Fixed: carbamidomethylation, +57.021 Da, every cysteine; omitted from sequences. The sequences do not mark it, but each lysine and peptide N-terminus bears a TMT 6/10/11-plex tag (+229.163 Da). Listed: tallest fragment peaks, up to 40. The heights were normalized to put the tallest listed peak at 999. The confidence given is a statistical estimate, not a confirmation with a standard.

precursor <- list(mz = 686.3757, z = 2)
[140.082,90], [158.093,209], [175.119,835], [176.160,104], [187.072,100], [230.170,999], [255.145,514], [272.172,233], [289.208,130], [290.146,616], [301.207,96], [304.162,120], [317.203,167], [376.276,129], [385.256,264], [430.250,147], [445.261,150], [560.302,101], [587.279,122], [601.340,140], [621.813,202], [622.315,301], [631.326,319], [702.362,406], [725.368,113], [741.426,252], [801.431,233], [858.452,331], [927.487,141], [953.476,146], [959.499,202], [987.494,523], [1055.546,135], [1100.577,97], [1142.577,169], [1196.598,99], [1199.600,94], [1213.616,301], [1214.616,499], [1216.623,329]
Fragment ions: 175.119 y1 +R, 272.172 y2 +P, 385.256 y3 +L, 741.426 y7, 927.487 y9 +GE, 1055.546 y10 +Q, 317.203 b1 +S, 445.261 b2 +Q, 631.326 b4 +GE, 702.362 b5 +A, 801.431 b6 +V, 858.452 b7 +G, 987.494 b8 +E, 1100.577 b9 +L, 158.093 y1-NH3, 255.145 y2-NH3, 289.208 a1, 959.499 a8, 187.072 int GE, 230.170 tag ion
Proposed peptide: SQGEAVGELPR [0.99]
Formula: C55[13C]4H99N16[15N]O20 | Theoretical neutral mass: 1370.7357 Da | Precursor error: +0.8 ppm | Bond coverage: 9 of 10 | From protein: 2',3'-cyclic-nucleotide 3'-phosphodiesterase (Cnp, P16330) | Taxon: Mus musculus | Peptide ends: one end was not made by the enzyme | Order taken from the database: G3-E4

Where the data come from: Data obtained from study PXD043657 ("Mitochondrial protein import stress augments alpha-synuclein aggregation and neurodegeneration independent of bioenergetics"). Sample: Mus musculus. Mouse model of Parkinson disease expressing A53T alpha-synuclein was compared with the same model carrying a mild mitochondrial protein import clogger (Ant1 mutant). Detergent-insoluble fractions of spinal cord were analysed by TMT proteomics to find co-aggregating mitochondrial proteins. Protein digestion was performed with trypsin. Acquisition was done on Orbitrap Fusion Lumos.